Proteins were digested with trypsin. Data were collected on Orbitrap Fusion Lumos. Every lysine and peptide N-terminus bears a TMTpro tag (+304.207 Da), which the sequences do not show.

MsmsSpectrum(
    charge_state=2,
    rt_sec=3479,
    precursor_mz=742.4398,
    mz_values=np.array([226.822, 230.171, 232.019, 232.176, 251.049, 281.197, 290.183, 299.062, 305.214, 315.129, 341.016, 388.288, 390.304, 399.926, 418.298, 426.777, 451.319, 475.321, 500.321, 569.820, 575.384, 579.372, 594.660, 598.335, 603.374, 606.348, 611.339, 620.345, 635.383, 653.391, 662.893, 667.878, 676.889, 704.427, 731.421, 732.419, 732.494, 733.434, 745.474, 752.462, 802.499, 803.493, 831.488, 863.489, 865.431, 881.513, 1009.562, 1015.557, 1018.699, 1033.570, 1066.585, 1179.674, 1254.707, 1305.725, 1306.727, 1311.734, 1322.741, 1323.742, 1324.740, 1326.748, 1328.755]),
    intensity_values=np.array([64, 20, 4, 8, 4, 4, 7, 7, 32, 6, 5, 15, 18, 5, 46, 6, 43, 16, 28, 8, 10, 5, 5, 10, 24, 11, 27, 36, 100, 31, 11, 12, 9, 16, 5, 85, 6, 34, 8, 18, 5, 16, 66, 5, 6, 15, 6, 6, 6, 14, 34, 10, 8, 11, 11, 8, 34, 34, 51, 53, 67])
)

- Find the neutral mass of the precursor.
  Multiplying (m/z − 1.00728) by 2 gives a neutral mass of 1482.865 Da.

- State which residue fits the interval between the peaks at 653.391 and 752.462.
  The match is valine (V): gap 99.071, residue mass 99.068.

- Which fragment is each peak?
  y_1 +K (451.32), y_2 +W(+15.99) (653.39), y_3 +V (752.46), y_5 +QE (1009.56), y_6 +G (1066.59), b_1 +L (418.30), b_2 +G (475.32), b_3 +Q (603.37), b_4 +E (732.42), b_5 +V (831.49), b_6 +W(+15.99) (1033.57), y_2-H2O (635.38), y_4-H2O (863.49), b_6-H2O (1015.56), a_1 (390.30), a_3 (575.38), a_4 (704.43), a_5 (803.49), prec-H2O^2 (733.43), internal-GQE (315.13), intact tag (305.21)

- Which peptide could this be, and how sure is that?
  LGQEVW(+15.99)K (90%)

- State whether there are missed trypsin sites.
  Missed cleavages: none.

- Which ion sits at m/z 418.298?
  At m/z 418.298: b_1, corresponding to the first residue (L), charge 1+.

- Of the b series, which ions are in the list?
  b1, b2, b3, b4, b5 and b6.

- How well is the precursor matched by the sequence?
  The deviation from the calculated m/z of 742.4419 is -2.8 ppm.